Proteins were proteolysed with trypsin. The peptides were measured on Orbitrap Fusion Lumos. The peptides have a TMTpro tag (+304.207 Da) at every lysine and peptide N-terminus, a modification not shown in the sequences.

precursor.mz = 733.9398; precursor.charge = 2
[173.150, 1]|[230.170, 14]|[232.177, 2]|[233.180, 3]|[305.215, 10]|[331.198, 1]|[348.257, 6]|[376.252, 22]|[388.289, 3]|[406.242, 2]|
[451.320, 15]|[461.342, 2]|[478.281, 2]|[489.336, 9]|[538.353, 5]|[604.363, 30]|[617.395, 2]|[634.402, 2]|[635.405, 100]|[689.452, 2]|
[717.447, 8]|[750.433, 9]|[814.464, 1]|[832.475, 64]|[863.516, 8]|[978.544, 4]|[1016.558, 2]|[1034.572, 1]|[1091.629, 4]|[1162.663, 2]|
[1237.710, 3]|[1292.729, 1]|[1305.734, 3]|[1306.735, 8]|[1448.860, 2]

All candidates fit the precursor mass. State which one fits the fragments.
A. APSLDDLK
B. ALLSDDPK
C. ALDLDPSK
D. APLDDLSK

Selected: C, ALDLDPSK.

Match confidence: very strong, 99%
Fragment ions: 305.22 [intact tag] | 348.26 [a1] | 376.25 [b1] | 451.32 [y1] | 461.34 [a2] | 489.34 [b2] | 538.35 [y2] | 604.36 [b3] | 617.40 [y3-18] | 635.41 [y3] | 689.45 [a4] | 717.45 [b4] | 750.43 [y4] | 814.46 [b5-18] | 832.48 [b5] | 863.52 [y5] | 978.54 [y6] | 1016.56 [b7] | 1091.63 [y7]